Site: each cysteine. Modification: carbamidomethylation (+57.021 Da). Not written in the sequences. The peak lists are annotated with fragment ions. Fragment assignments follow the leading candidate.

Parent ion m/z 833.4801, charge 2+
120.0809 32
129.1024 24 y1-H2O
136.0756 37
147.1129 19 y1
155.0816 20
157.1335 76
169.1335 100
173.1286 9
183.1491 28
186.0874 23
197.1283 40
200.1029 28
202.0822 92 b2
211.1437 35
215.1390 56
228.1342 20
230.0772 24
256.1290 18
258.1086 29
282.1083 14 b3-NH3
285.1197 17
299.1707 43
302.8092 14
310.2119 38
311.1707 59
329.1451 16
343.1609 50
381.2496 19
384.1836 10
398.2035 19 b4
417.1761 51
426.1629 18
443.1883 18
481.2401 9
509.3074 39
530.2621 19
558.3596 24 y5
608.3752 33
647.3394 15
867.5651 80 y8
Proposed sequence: SNPVNSTVPIVAQVLK, probability 75%
Observed mass: 1664.946 Da

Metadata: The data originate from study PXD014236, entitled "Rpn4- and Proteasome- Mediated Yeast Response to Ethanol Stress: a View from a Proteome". The analysed material came from Saccharomyces cerevisiae. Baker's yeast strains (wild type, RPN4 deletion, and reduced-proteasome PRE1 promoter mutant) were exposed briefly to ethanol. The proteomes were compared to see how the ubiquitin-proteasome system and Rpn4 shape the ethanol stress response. Conditions of this sample: medium: YPD. The proteins underwent trypsin digestion. MS/MS acquired on Q Exactive HF.